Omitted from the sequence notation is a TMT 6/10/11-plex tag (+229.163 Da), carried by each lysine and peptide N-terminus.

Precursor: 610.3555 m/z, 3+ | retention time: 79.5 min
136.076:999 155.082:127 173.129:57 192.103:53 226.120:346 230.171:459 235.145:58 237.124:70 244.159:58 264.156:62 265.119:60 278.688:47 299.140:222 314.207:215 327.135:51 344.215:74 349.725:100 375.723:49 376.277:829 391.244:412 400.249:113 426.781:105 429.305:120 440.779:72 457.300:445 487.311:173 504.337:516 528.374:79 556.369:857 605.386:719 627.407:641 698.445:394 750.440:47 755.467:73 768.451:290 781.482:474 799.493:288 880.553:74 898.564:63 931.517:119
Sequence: GGLVAATVYYTQK (0.99)
Formula: C79[13C]8H139N17[15N]2O23 | Calculated mass: 1828.0500 Da | Precursor mass error: -2.9 ppm | Explained intensity: 82% | Protein match: MICOS complex subunit MIC13 homolog QIL1 (QIL1, Q9VVH3) | Location: 9-21 | Precursor neutral mass: 1828.045 Da
Assigned peaks: 136.076 Y immonium | 230.171 cleaved tag | 237.124 internal-YT-CO | 244.159 y2-NH3++ | 265.119 internal-YT | 299.140 internal-YY-CO | 327.135 internal-YY | 344.215 b2 | 375.723 y4-H2O++ | 376.277 y1 | 429.305 a3 | 457.300 b3 | 487.311 y2-NH3 | 504.337 y2 | 528.374 a4 | 556.369 b4 | 605.386 y3 | 627.407 b5 | 698.445 b6 | 750.440 y4-H2O | 768.451 y4 | 781.482 b7-H2O | 799.493 b7 | 880.553 b8-H2O | 898.564 b8 | 931.517 y5

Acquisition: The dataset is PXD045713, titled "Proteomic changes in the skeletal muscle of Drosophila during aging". Material from Drosophila melanogaster was analysed. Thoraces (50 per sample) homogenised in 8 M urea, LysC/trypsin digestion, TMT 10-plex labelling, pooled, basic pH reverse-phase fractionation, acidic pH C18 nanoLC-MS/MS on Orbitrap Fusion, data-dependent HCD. The sample: run type: fraction series; strain: w1118; material: thorax (skeletal muscle), male; mixed conditions: age 1 week and 8 weeks; fraction: 13. Digestion enzyme: trypsin. How were the spectra acquired? On Orbitrap Fusion, using HCD.